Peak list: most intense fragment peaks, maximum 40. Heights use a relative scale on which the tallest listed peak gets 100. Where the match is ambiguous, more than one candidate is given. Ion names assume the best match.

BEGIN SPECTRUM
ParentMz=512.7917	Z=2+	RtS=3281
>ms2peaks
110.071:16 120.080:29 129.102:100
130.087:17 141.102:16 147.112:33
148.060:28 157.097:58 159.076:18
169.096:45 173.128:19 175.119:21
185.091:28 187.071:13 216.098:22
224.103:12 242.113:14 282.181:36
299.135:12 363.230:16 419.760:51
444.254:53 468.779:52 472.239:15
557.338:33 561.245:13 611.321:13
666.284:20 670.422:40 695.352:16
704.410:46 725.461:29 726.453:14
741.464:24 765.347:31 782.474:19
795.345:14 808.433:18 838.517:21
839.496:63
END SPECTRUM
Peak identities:
159.08	a2
175.12	y1
187.07	b2
282.18	int(PAI)
419.76	y8(2+)
444.25	y4
557.34	y5
670.42	y6
741.46	y7
838.52	y8
Best candidate: GEPAIIPATR - 0.99
Chemical formula: C45H77N13O14
Bond coverage: 6 of 9
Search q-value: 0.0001
Source protein: Katanin p80 WD40 repeat-containing subunit B1 (Katnb1, A0A8C2LKX1)
Residues: 450-459
Likely interfering peptide: SPGGPGPLTLK (2+), giving y1 147.11, b2 185.09, b3 242.11, b4 299.14, y8 782.47, y9 839.50

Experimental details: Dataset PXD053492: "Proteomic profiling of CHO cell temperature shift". The sample originates from Cricetulus griseus. Recorded for this sample: strain: CHO-K1 (monoclonal antibody producing); material: cells; medium: SFM-II; treatment: temperature shift to 31 °C. The sample was digested using trypsin. Measured on Orbitrap Eclipse (HCD).